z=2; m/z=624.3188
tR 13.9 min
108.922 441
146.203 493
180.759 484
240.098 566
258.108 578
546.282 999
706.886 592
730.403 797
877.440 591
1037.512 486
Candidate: EQIM(+15.99)AIGENVK
Assignment confidence: very likely, 90%
Alternative assignments: none
Calculated mass: 1246.6227 Da | Error: +0.2 ppm | Matched intensity: 59% | Bond coverage: 4 of 10 | Protein: Elongation factor Ts (tsf, A0A2A5TA19) | Protein positions: 174-184 | Species: Eubacterium maltosivorans | Neutral mass: 1246.623 Da | Order taken from the database: E1-Q2, A5-I6, G7-K11
Fragment ions:
y5 546.28
y7 730.40
y8 877.44
b2 258.11
b2-H2O 240.10

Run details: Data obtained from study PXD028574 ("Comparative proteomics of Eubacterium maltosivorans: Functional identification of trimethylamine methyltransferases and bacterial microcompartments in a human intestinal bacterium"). Organism: Eubacterium maltosivorans. Eubacterium maltosivorans, a human gut bacterium, was grown on different quaternary amines (carnitine, choline, betaine) and a further condition to identify proteins such as trimethylamine methyltransferases and bacterial microcompartment proteins involved in their degradation. Each condition was done in two biological replicates and analysed by shotgun proteomics. Conditions of this sample: material: cells; medium: basal medium with 2.5 g/L peptone and 2.5 g/L yeast extract; time: late exponential phase. Digestion protease: trypsin. The peptide ions were fragmented by HCD; the mass spectrometer was Orbitrap Exploris 480.